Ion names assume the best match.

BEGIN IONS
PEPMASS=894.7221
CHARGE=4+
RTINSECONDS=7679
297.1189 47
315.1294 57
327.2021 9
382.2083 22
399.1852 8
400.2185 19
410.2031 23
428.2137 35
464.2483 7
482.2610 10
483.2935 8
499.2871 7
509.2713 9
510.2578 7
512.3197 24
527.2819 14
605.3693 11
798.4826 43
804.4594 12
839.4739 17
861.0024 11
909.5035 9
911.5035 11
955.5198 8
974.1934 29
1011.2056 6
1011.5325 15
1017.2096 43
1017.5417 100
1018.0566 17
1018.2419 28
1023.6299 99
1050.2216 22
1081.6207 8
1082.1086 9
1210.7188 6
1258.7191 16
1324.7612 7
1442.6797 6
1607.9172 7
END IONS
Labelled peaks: y7 (798.4826), y9 (1023.6299), y9 2+ (512.3197), y11 2+ (605.3693), y12 (1324.7612), y15 (1607.9172), y15 2+ (804.4594), y16 2+ (861.0024), y20 2+ (1081.6207), y24 2+ (1258.7191), y24 3+ (839.4739), y26 3+ (911.5035), y28 3+ (974.1934), y29 3+ (1017.2096), y30 3+ (1050.2216), b3 (315.1294), b4 (428.2137), b5 (527.2819), y17-H2O 2+ (909.5035), b3-H2O (297.1189), b4-H2O (410.2031), b5-H2O (509.2713), b5-NH3 (510.2578), a4 (400.2185), a5 (499.2871), int. NLV (327.2021), int. PSVD (399.1852), int. PSGLK (483.2935), y29 3+ isotope (1017.5417)
Matches:
- EANLVEGMSEPSGLKPTDLPSVDSVPKPSIIVNR	strong, 90%
Elemental formula: C155H259N41O53S; Matched intensity: 84%; Bond coverage: 13 of 33

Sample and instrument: Organism of origin: Arabidopsis thaliana. The protease used was trypsin. Instrument of acquisition: Q Exactive Plus.